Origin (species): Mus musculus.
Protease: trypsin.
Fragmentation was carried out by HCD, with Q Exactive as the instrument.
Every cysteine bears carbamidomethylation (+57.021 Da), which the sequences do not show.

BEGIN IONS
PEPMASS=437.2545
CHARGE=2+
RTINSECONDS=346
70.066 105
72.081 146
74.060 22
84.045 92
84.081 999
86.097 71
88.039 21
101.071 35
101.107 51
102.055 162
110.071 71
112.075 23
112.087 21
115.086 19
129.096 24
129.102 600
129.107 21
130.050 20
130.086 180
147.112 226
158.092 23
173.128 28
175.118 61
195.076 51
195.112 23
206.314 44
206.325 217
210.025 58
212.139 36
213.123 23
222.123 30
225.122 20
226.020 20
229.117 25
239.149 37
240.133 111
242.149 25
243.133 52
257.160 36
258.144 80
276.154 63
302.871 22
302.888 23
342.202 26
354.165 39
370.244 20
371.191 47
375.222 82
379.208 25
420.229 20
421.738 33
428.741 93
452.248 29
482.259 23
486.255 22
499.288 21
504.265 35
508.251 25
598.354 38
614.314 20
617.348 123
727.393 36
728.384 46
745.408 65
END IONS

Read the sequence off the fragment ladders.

The precursor sits at m/z 437.2545 with charge 2+, so the neutral mass is 872.494 Da.

Series: y; read from: C-terminus; start: water plus a proton (19.018):
y1 147.112: +128.094 = K
y2 276.154: +129.042 = E
y3 375.222: +99.068 = V
y4 504.265: +129.043 = E
y5 617.348: +113.083 = L/I
y6 745.408: +128.060 = Q
Between the last y ion and the whole peptide (MH+): 128.09 = K

Reading from the N-terminal end, the b series starts at a proton (1.007):
b2 257.160: +256.153 = possibly K + Q
b3 370.244: +113.084 = L/I
b4 499.288: +129.044 = E
b5 598.354: +99.066 = V
b6 727.393: +129.039 = E
From: last b ion; to: whole peptide (MH+ - H2O); difference: 128.10 = K

The peptide matched here is KQLEVEK; its mass is calculated as 872.497 Da. The masses do not tell L from I, so that choice is not read from the ladders.

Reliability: 99%
Ion assignments:
72.081	Imm-V
84.045	Imm-E-H2O
84.081	Imm-K-NH3
86.097	Imm-L/I
101.071	Imm-Q
101.107	a1
102.055	Imm-E
129.102	y1-H2O
130.086	y1-NH3
147.112	y1
239.149	b2-H2O
240.133	b2-NH3
257.160	b2
258.144	y2-H2O
276.154	y2
342.202	LEV internal
370.244	b3
371.191	QLE internal
375.222	y3
428.741	precursor-NH3^2
482.259	b4-NH3
486.255	y4-H2O
499.288	b4
504.265	y4
598.354	b5
617.348	y5
727.393	b6
728.384	y6-NH3
745.408	y6